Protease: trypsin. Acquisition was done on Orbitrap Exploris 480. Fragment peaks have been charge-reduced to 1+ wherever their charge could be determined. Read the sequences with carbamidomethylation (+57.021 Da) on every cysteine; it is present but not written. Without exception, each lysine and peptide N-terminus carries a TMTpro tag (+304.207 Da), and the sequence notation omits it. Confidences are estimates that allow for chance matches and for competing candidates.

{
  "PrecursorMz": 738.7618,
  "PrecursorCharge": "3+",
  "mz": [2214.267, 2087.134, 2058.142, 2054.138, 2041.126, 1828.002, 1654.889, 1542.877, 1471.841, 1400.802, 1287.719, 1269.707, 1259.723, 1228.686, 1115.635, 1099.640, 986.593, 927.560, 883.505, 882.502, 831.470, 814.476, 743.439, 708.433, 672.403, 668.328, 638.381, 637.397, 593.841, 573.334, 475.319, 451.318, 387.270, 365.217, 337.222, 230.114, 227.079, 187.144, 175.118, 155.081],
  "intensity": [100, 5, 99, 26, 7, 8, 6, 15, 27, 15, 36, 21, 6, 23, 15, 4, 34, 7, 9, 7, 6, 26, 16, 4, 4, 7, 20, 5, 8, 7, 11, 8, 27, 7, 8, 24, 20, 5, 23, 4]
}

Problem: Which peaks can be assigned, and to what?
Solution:
| m/z | ion |
|---|---|
| 175.118 | y1 |
| 387.270 | y3 |
| 573.334 | y5 |
| 593.841 | b8++ |
| 672.403 | y6 |
| 743.439 | y7 |
| 814.476 | y8 |
| 927.560 | y9 |
| 986.593 | b6 |
| 1099.640 | y11 |
| 1115.635 | b7 |
| 1228.686 | y12 |
| 1259.723 | a9 |
| 1269.707 | b9-H2O |
| 1287.719 | b9 |
| 1400.802 | b10 |
| 1471.841 | b11 |
| 1542.877 | b12 |
| 1654.889 | y16 |
| 1828.002 | b15 |
| 2214.267 | prec |

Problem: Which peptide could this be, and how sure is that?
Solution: VRPTIDEATIAAVADVLR (0.99)